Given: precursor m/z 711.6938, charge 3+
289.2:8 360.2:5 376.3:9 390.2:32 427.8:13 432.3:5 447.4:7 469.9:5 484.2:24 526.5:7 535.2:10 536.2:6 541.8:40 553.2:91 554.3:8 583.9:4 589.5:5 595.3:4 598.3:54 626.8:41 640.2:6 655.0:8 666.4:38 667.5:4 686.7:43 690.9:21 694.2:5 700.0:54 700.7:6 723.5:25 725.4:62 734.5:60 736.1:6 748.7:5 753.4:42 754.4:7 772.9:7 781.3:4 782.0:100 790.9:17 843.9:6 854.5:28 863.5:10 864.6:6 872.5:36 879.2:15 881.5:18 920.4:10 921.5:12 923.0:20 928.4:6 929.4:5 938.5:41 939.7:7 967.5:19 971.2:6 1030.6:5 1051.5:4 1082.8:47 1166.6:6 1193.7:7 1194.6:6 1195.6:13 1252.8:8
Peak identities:
* 782.0 = b12-H2O^2
* 553.2 = y4
* 725.4 = b11-H2O^2
* 734.5 = b11^2
* 598.3 = b8^2
* 753.4 = y6
* 626.8 = b9^2
* 938.5 = y8
* 541.8 = b7^2
* 666.4 = y5
* 872.5 = b13^2
* 390.2 = y3
* 854.5 = b5
* 723.5 = b4
* 690.9 = b10^2
* 923.0 = b14^2
* 967.5 = b6
* 881.5 = y7
* 790.9 = b12^2
* 1195.6 = b8
* 427.8 = b5^2
* 921.5 = y8-NH3
* 863.5 = b13-H2O^2 or y7-H2O
* 535.2 = y4-H2O
* 289.2 = y2
* 554.3 = y4 13C
* 1252.8 = b9
* 526.5 = y9^2
* 754.4 = y6 13C
* 939.7 = y8 13C
* 1166.6 = y10
* 971.2 = b15-H2O^2
* 469.9 = y8^2
* 589.5 = b8-H2O^2
* 1051.5 = y9
* 583.9 = y10^2
* 595.3 = b3
* 667.5 = y5 13C
Sequences that fit:
* (+229.16)-AYMQMLDLGQSIYTNR - near certain, 99%
Modifications: a TMT 6/10/11-plex tag on the N-terminus | Precursor error: -0.1 ppm | From protein: N-terminal acetyltransferase A complex auxiliary subunit NAA15 (PAPYR_9584, A0ABQ8UAQ7) | Order taken from the database: A1-M3, N15-R16

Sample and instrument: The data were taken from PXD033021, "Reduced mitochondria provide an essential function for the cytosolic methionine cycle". Taxon: Paratrimastix pyriformis. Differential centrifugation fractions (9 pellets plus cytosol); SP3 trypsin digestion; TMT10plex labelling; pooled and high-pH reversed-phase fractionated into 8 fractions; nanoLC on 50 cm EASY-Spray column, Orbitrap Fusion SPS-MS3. Experimental condition: material: cells; tmt channels: differential centrifugation subcellular fractions (LOPIT). Enzyme used for proteolysis: trypsin. MS instrument: Orbitrap Fusion | fragmentation: CID. Fragment tolerance: 0.5 m/z.